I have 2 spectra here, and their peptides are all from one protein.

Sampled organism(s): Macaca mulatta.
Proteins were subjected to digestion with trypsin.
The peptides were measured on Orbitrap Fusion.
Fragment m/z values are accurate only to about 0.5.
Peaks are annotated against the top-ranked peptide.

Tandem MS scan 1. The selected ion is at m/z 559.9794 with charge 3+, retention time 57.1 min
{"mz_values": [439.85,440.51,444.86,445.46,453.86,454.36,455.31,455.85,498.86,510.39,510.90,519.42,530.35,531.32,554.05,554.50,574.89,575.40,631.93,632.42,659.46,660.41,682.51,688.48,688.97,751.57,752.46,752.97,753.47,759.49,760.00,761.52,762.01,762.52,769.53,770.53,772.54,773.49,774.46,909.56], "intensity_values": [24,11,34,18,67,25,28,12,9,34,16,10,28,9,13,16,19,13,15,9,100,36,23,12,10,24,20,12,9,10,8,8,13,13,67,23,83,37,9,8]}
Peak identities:
| m/z | ion |
|---|---|
| 530.35 | y4 |
| 659.46 | y5 |
| 772.54 | y6 |
| 909.56 | y7 |
| 455.31 | y7 2+ |
| 498.86 | y8 2+ |
| 519.42 | b2 |
| 682.51 | b3 |
| 769.53 | b4 |
| 453.86 | b5 2+ |
| 510.39 | b6 2+ |
| 574.89 | b7 2+ |
| 631.93 | b8 2+ |
| 688.48 | b9 2+ |
| 444.86 | b5-H2O 2+ |
| 531.32 | y4 isotope |
| 660.41 | y5 isotope |
| 770.53 | b4 isotope |
| 773.49 | y6 isotope |
Putative IDs:
#1 (+304.21)-LTYSHLENIQR (secure)

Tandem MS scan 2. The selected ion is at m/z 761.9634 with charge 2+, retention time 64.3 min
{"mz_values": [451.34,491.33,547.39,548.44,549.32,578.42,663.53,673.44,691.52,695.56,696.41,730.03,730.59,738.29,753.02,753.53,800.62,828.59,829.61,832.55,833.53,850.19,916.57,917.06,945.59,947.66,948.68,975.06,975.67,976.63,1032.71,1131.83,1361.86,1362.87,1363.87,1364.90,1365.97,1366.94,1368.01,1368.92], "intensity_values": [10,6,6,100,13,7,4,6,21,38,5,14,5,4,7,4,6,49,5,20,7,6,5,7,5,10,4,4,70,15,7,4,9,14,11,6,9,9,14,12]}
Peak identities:
| m/z | ion |
|---|---|
| 451.34 | y1 |
| 548.44 | y2 |
| 695.56 | y3 |
| 832.55 | y4 |
| 945.59 | y5 |
| 1032.71 | y6 |
| 1131.83 | y7 |
| 491.33 | b2 |
| 578.42 | b3 |
| 691.52 | b4 |
| 828.59 | b5 |
| 975.67 | b6 |
| 673.44 | b4-H2O |
| 663.53 | a4 |
| 800.62 | a5 |
| 947.66 | a6 |
| 753.02 | prec-H2O 2+ |
| 549.32 | y2 isotope |
| 696.41 | y3 isotope |
| 829.61 | b5 isotope |
| 833.53 | y4 isotope |
| 976.63 | b6 isotope |
Putative IDs:
#1 (+304.21)-SVSLHFPK(+304.21) (secure)

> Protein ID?
Alpha-1-antitrypsin (LOC701220, A0A5F8ANV5).

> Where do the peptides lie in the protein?
LTYSHLENIQR (292-302), SVSLHFPK (308-315).

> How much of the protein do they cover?
Coverage: 19 of 419 residues, 5%.